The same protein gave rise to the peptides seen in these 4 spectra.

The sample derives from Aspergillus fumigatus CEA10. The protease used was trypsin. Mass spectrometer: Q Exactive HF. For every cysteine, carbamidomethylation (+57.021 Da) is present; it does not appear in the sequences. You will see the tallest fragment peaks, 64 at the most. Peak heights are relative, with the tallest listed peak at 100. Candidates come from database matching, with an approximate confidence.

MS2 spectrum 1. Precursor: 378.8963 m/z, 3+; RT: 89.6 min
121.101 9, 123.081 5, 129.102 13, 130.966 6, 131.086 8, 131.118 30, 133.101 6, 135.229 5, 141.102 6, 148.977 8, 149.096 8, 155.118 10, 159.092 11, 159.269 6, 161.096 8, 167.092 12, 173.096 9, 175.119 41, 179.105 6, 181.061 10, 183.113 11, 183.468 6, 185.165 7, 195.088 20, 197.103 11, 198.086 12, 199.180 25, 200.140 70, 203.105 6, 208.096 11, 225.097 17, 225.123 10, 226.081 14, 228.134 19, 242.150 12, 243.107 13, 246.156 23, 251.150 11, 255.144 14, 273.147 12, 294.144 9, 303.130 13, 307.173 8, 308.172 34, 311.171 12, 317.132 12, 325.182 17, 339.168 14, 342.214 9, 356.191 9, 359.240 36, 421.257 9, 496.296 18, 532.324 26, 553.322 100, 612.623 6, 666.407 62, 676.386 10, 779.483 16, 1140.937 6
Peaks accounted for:
- 175.119: y1+
- 246.156: y2+
- 359.240: y3+
- 496.296: y4+
- 553.322: y5+
- 666.407: y6+
- 779.483: y7+
- 242.150: b2+
- 356.191: b3+
- 342.214: y3-NH3+
- 225.123: b2-NH3+
- 339.168: b3-NH3+
- 308.172: int LGH
- 421.257: int LLGH
Top hit: IQNLLGHLAR
Chance of being right: 99%
Runners-up: none in contention

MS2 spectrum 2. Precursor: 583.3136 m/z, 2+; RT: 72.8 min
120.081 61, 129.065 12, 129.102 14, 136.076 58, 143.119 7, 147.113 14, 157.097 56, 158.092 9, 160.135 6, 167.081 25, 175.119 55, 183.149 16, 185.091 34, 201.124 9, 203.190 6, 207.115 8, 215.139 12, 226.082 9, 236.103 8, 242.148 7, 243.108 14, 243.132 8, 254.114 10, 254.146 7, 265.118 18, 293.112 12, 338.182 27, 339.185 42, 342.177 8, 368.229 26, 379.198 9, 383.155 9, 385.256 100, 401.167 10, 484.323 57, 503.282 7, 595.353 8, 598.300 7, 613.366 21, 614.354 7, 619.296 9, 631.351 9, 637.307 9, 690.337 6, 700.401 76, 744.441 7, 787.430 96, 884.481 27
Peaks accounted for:
- 175.119: y1+
- 385.256: y3+
- 484.323: y4+
- 613.366: y5+
- 700.401: y6+
- 787.430: y7+
- 884.481: y8+
- 379.198: b4+
- 158.092: y1-NH3+
- 368.229: y3-NH3+
- 595.353: y5-H2O+
- 265.118: b3-NH3+
- 157.097: int PS-CO
- 167.081: int PS-H2O
- 185.091: int PS
- 401.167: int PSSE
Top hit: (pyro)-QGLPSSEVPIR
Chance of being right: 99%
Runners-up: none in contention

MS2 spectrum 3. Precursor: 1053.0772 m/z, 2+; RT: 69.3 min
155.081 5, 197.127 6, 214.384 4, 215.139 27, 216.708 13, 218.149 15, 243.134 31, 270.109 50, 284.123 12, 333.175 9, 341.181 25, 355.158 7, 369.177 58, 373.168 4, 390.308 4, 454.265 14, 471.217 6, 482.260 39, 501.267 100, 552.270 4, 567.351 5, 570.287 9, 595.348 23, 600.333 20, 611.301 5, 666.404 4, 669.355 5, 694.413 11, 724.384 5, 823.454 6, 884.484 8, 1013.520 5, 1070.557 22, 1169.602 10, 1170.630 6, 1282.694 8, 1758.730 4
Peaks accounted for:
- 218.149: y2+
- 333.175: y3+
- 501.267: y5+
- 600.333: y6+
- 884.484: y9+
- 1013.520: y10+
- 1070.557: y11+
- 1169.602: y12+
- 1282.694: y13+
- 243.134: b2+
- 611.301: b6+
- 823.454: b8+
- 215.139: a2+
- 155.081: int PG
- 197.127: int VP
- 270.109: int PGD
- 284.123: int PAD
- 355.158: int PADA
- 369.177: int VPGD
- 482.260: int PGDVI
Top hit: ELVPGDVIIVGEGQVVPADAK
Chance of being right: 98%
Runners-up: none in contention

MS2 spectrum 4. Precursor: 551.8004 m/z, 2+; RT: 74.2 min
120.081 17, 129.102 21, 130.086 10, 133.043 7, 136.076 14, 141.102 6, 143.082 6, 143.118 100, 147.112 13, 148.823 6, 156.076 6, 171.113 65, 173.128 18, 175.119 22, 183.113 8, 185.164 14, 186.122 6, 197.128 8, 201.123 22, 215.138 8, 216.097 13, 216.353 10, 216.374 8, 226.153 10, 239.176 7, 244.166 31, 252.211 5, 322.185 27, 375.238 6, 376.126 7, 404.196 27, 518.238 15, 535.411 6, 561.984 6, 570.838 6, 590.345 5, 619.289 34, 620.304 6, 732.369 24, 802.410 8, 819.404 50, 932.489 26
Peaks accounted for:
- 147.112: y1+
- 244.166: y2+
- 404.196: y3+
- 518.238: y4+
- 619.289: y5+
- 732.369: y6+
- 819.404: y7+
- 932.489: y8+
- 171.113: b2+
- 129.102: y1-H2O+
- 130.086: y1-NH3+
- 226.153: y2-H2O+
- 143.118: a2+
- 173.128: int LS-CO
- 183.113: int LS-H2O
- 197.128: int LT-H2O
- 201.123: int LS
- 215.138: int LT
- 216.097: int TN
- 133.043: imm C(cam)
Top hit: AVLSLTNCPK
Chance of being right: 99%
Runners-up: none in contention

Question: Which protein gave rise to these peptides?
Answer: Plasma membrane ATPase (KXV57_006029, A0A8H4IC35).

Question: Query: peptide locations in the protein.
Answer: QGLPSSEVPIR (113-123), ELVPGDVIIVGEGQVVPADAK (222-242), AVLSLTNCPK (558-567), IQNLLGHLAR (981-990).

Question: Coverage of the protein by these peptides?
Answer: 52 of 1017 residues, which is 5%.